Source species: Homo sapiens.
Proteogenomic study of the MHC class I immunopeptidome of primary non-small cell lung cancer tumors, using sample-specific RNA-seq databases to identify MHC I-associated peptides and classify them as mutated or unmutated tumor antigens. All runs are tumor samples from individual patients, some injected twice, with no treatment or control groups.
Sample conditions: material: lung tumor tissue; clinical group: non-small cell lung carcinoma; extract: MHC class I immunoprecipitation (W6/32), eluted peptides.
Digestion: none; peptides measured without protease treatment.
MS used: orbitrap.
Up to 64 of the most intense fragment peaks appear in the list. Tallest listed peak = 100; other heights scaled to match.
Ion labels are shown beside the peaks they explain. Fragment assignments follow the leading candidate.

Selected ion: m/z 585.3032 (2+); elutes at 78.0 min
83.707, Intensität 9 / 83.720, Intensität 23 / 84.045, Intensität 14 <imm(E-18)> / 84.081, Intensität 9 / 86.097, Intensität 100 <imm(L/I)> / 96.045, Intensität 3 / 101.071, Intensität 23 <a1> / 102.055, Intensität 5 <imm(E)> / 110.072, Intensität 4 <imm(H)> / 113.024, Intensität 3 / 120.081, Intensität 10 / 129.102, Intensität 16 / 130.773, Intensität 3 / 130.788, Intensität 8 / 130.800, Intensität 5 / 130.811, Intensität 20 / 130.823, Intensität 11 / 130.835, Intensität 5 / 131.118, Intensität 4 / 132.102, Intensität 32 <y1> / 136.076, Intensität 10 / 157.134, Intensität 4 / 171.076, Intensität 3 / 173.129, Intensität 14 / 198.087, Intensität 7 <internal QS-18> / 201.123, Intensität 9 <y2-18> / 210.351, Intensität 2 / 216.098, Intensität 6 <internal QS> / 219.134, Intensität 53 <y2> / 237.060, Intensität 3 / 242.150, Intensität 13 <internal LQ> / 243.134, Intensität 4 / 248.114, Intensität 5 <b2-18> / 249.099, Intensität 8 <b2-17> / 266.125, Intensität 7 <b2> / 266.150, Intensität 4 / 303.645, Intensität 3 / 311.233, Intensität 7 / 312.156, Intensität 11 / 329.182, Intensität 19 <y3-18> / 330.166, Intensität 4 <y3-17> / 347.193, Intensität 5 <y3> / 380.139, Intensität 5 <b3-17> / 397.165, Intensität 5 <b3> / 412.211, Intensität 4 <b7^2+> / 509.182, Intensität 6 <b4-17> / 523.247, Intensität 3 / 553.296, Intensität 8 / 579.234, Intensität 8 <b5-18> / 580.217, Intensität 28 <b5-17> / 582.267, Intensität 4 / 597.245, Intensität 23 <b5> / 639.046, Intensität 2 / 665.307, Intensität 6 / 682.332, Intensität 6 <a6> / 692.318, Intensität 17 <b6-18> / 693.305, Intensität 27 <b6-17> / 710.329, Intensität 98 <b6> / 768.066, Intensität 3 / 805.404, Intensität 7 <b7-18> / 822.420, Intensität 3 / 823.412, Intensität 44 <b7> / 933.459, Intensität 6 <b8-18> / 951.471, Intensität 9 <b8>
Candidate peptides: {"QHMEALLQSL": "99%"}
Error: +0.7 ppm
Bond coverage: 7 of 9
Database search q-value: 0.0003
Order not fixed by the main ion series: Q1-H2, E4-A5